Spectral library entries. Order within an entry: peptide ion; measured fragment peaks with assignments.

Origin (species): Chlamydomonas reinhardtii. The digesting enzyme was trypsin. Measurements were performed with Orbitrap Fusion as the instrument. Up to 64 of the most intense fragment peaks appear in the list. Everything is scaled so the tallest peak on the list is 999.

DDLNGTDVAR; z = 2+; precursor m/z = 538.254
129.102 220
143.118 739
147.113 162
150.766 183
150.771 160
150.775 183
150.784 470
150.789 215
150.793 178
150.798 177
150.802 184
159.076 153
171.113 305
173.485 315
175.119 154 y1
185.055 323
201.123 136
203.066 330 a2
216.098 489
223.063 202
230.077 166
231.061 368 b2
246.156 212 y2
281.050 395
282.050 138
283.047 176
299.061 376
301.059 267
345.224 224 y3
387.759 147
417.034 219
443.163 140
460.251 207 y4
463.974 137
474.557 136
488.796 142
494.229 155
497.639 169
505.105 266
556.250 182
561.296 186 y5
584.806 163
612.793 283
618.320 862 y6
623.267 177
646.341 157
668.813 201
670.681 150
694.952 157
701.749 137
715.337 539 y7-NH3
720.337 374
720.840 813
729.386 157
732.364 999 y7
747.350 146
747.389 209
756.357 358
756.857 365
845.449 140 y8
871.091 137
953.423 144
954.426 146
960.660 143
Estimated confidence: confident

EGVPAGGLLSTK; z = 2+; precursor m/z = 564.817
130.086 50 y1-NH3
141.102 69 int. PA-CO
147.113 56 y1
152.057 127
155.082 48
159.076 78 a2
169.061 182 b2-H2O
169.097 71 int. PA
173.092 49
175.119 59
187.071 225 b2
194.954 48
201.123 69 int. LS
213.490 46
240.134 89
266.022 57
281.963 48
284.277 55
286.139 93 b3
291.630 51
340.178 46
365.181 49 b4-H2O
377.369 52
392.112 46
417.898 46
422.250 999 y9^2+
425.991 51
426.832 52
448.276 47 y4
450.263 161
461.234 46
462.240 50
509.309 54 int. PAGGLL
544.294 47
562.283 67
566.997 50
615.844 47
616.986 48
645.363 50
656.363 51
675.367 73
675.404 216 y7
683.044 48
689.255 49
695.246 47
746.383 51
746.439 285 y8
754.887 50
774.425 62
794.274 48
812.384 48
843.492 676 y9
854.139 52
855.061 47
887.038 56
894.742 51
899.520 68
902.484 63
981.781 52
1005.454 45
1055.252 45
1104.657 49
1106.315 47
1114.309 52
Estimated confidence: confident